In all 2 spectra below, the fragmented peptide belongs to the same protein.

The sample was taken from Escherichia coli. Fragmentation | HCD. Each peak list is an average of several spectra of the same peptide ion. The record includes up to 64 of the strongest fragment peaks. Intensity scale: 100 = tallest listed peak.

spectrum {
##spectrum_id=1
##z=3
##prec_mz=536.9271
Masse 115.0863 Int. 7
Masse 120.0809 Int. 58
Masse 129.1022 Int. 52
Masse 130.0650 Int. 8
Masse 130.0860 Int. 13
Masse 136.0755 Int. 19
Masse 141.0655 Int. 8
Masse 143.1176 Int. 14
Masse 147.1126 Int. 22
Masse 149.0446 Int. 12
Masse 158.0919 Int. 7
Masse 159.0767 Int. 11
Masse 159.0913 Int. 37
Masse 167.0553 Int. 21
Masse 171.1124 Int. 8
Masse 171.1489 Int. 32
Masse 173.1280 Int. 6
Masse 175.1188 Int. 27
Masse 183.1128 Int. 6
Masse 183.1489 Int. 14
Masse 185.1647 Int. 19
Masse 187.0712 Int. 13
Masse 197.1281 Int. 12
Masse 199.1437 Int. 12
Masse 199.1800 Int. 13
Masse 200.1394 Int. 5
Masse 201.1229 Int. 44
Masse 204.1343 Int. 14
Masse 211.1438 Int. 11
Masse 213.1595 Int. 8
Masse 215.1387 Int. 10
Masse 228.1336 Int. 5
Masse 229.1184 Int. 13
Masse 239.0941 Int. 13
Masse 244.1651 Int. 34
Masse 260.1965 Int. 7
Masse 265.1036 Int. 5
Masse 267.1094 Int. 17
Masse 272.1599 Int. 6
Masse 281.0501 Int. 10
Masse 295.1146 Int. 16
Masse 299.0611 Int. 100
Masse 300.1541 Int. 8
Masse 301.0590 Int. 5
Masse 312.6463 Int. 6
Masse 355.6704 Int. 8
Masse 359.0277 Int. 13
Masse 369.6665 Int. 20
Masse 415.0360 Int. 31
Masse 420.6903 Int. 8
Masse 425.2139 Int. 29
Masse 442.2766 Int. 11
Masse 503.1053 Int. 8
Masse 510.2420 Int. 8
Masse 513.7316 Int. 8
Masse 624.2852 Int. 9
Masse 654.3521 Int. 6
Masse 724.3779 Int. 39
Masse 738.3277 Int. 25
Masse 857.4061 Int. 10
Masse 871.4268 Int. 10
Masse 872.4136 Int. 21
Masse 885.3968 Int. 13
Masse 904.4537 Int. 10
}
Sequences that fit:
- RHTDNNFWLSYR	0.99
Interpreted peaks: y1 at 175.1188, y3 at 425.2139, y5 at 724.3779, b4 at 510.2420, b5 at 624.2852, b5²⁺ at 312.6463, b6 at 738.3277, b6²⁺ at 369.6665, b7 at 885.3968, y1-NH3 at 158.0919, a7 at 857.4061, Imm-F at 120.0809, Imm-Y at 136.0755, Imm-W at 159.0913

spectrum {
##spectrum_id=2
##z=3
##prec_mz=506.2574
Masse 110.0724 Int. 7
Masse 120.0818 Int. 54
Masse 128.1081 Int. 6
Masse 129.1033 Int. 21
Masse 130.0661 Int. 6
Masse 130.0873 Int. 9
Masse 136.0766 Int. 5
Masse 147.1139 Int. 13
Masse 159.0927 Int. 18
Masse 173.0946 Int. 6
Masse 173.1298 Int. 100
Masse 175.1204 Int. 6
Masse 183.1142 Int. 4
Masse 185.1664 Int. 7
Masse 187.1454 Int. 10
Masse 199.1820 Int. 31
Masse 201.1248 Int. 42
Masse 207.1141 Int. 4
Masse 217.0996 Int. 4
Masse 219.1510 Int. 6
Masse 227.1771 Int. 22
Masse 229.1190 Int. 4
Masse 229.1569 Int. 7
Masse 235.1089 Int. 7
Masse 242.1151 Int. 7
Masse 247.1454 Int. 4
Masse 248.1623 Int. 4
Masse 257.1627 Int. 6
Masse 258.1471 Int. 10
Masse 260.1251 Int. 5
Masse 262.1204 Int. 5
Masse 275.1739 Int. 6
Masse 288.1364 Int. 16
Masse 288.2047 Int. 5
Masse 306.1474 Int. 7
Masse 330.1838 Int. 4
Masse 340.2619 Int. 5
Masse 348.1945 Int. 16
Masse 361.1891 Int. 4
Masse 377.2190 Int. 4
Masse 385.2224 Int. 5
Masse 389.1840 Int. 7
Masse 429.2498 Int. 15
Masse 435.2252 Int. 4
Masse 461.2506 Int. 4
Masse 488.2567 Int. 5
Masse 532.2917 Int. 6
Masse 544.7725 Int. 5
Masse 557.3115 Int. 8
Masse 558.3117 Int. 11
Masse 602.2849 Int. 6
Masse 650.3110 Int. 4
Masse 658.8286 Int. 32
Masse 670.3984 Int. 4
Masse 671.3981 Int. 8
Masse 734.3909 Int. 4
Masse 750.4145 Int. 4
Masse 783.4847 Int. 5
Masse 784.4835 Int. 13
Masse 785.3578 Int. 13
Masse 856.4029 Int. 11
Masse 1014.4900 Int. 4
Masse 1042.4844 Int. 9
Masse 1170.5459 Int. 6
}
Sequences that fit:
- SILDRMPGDAWQK	0.99
Interpreted peaks: y1 at 147.1139, y2 at 275.1739, y3 at 461.2506, y4 at 532.2917, y9²⁺ at 544.7725, y10²⁺ at 602.2849, y11²⁺ at 658.8286, b2 at 201.1248, y1-H2O at 129.1033, y1-NH3 at 130.0873, y2-H2O at 257.1627, y2-NH3 at 258.1471, y11-NH3²⁺ at 650.3110, b2-H2O at 183.1142, a2 at 173.1298, internal-LDR at 385.2224, Imm-W at 159.0927

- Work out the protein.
  1,4-alpha-glucan branching enzyme GlgB (glgB, P07762).

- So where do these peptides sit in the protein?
  RHTDNNFWLSYR (255-266), SILDRMPGDAWQK (534-546).

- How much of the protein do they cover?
  The peptides cover 25 of the 728 residues, i.e. 3%.